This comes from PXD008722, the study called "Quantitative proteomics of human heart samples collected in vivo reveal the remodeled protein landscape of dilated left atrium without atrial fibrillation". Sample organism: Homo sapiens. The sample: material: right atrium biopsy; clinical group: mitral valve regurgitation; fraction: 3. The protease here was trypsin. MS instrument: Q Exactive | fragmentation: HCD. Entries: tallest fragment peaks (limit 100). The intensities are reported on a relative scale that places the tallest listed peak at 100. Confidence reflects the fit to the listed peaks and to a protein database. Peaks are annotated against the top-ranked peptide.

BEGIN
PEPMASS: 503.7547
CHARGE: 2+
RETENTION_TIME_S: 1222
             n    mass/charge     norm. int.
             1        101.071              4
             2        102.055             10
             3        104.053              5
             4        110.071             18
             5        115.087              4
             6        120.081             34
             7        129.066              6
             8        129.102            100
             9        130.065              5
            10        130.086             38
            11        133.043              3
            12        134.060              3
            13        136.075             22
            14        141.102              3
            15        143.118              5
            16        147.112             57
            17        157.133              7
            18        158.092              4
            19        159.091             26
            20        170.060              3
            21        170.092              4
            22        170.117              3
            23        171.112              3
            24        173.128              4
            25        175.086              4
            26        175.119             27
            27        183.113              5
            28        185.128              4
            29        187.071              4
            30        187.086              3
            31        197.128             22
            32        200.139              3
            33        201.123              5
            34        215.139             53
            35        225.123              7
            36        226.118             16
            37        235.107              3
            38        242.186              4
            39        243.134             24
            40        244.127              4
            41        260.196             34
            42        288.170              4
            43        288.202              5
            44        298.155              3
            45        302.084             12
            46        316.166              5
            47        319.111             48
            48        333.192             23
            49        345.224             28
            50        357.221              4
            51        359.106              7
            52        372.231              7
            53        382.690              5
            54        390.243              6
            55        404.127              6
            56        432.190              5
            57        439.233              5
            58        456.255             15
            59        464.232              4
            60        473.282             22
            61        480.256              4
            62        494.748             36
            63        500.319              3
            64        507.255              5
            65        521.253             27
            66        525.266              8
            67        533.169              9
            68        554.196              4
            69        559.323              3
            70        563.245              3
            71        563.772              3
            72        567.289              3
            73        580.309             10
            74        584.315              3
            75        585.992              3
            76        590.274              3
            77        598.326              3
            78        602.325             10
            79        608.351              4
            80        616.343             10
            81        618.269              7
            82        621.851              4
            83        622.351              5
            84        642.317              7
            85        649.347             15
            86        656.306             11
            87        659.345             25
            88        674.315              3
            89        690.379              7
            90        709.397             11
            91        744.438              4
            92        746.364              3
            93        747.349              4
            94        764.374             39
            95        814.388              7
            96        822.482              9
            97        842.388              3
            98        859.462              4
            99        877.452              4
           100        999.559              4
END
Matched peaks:
129.102,y1-H2O
147.112,y1
215.139,a2
764.374,y6
130.086,y1-NH3
494.748,precursor-H2O^2
521.253,y4
159.091,imm(W)
243.134,b2
333.192,y2
649.347,y5
656.306,b6-H2O
102.055,a1
525.266,b5-H2O
225.123,b2-H2O
104.053,imm(M)
316.166,y2-NH3
432.190,int DKGM
382.690,y6^2
439.233,y7^2
877.452,y7
464.232,y3
747.349,y6-NH3
674.315,b6
746.364,y6-H2O
842.388,b7-H2O
Suggested sequence: EIDKGMWK, 0.99
Calculated mass: 1005.4954 Da | Cleavages seen: 7 of 7 | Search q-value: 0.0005 | Taxon: Homo sapiens | Stretches of unproven order: none
Likely interfering peptide: AIITKSFAR (2+), giving y1 175.119, b2 185.128, y4 480.256, y5 608.351, y6 709.397, y7 822.482